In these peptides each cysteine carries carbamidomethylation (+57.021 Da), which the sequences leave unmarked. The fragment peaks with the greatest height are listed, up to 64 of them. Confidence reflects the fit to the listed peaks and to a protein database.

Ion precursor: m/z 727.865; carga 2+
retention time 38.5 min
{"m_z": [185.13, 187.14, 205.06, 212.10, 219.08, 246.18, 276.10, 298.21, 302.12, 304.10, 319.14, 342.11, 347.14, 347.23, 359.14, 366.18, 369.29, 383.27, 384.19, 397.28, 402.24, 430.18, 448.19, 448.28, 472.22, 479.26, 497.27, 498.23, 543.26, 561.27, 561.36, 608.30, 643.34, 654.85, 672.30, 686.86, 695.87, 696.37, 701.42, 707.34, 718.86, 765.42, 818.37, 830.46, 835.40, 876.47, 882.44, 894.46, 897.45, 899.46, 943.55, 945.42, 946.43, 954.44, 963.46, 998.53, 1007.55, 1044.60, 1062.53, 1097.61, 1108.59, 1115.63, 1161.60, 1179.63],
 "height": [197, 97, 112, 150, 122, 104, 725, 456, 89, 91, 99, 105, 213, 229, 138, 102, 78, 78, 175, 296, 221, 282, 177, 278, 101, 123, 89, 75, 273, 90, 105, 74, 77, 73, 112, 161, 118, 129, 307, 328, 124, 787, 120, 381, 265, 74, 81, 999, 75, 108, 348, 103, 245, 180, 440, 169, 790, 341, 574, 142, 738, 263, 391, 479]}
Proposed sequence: CRMLERFVESK
Estimated confidence: unlikely
Alternatives: YENGAFQERALR isolated at M+1 [unlikely]
More than one peptide fits the precursor and some of the fragments.
Neutral mass: 1453.715 Da
Peak assignments, taking the likeliest candidate: 894.46 -> y7, 1007.55 -> y8, 765.42 -> y6, 430.18 -> b3-H2O, 543.26 -> b4-H2O, 448.19 -> b3, 718.86 -> prec-H2O++, 672.30 -> b5-H2O, 561.27 -> b4, 876.47 -> y7-H2O

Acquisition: The sample analysed here came from Homo sapiens. Sample conditions: health: colorectal cancer. Enzyme used for proteolysis: trypsin. Setup: Q Exactive, HCD.